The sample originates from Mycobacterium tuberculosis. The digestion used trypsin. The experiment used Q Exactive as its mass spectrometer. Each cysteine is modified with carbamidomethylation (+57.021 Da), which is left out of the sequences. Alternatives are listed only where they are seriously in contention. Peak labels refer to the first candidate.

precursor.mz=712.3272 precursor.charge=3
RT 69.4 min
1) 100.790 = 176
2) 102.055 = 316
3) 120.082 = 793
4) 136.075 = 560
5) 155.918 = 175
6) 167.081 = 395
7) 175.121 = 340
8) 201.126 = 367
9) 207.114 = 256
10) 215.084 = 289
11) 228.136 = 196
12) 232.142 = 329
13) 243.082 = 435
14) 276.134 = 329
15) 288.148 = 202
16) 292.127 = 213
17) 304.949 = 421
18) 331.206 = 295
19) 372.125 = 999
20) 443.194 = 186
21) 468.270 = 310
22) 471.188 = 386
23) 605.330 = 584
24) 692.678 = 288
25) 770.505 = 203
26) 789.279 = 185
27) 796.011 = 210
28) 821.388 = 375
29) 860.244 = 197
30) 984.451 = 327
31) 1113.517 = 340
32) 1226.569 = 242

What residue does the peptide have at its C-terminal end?
R = arginine.

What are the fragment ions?
175.121 (y1 +R), 232.142 (y2 +G), 331.206 (y3 +V), 468.270 (y4 +H), 605.330 (y5 +H), 821.388 (y7 +TD), 984.451 (y8 +Y), 1113.517 (y9 +E), 1226.569 (y10 +L), 243.082 (b2 +[-17.0265]-QM), 372.125 (b3 +E), 471.188 (b4 +V), 215.084 (a2), 276.134 (internal-AGF), 102.055 (immonium E), 120.082 (immonium F), 136.075 (immonium Y)

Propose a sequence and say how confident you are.
- [-17.0265]-QMEVYAGFLEYTDHHVGR [almost certain, 99%]

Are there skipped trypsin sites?
None were missed.